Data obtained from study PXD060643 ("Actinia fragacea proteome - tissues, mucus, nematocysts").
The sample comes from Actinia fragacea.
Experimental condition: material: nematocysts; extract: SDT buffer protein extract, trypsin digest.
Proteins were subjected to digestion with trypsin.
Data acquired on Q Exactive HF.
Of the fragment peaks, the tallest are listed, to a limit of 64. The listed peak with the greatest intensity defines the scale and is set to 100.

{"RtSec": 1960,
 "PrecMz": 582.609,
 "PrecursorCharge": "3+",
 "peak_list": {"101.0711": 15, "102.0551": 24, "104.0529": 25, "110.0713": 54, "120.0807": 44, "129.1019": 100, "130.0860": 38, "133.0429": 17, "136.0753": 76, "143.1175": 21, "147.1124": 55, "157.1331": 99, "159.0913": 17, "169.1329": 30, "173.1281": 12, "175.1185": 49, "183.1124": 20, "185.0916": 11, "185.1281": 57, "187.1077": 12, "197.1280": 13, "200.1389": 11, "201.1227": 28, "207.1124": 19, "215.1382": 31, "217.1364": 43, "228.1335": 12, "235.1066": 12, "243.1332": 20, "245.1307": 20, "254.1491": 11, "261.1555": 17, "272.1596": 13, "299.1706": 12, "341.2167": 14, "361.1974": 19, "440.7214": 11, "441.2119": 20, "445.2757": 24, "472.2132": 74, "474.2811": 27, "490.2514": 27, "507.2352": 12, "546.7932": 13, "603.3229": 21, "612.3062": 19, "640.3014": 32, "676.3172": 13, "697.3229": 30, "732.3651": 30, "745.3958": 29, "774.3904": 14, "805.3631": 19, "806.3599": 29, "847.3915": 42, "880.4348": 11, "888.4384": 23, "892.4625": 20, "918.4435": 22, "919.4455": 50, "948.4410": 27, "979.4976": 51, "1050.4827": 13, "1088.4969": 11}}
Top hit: RGEEPAGTTDEEIWR
P(correct): 99%
Elemental formula: C73H112N22O28; Explained intensity: 25%; Backbone bonds with an ion: 10 of 14; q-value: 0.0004; Protein: Sidoreflexin (LOC116303455, A0A6P8IP94); Protein positions: 58-72; Neutral mass: 1744.805 Da; Stretches of unproven order: R1-E4, P5-A6
Peak annotations: 175.1185 is y1; 361.1974 is y2; 474.2811 is y3; 603.3229 is y4; 732.3651 is y5; 847.3915 is y6; 948.4410 is y7; 472.2132 is b4; 640.3014 is b6; 697.3229 is b7; 1088.4969 is y9-H2O; 441.2119 is b9-H2O^2; 612.3062 is a6; 102.0551 is imm. E; 159.0913 is imm. W
Apparently also in the isolation window: ALSFYHGQIK (2+), giving 147.1124 is y1; 185.1281 is b2; 272.1596 is b3; 445.2757 is y4; 745.3958 is y6; 892.4625 is y7; 979.4976 is y8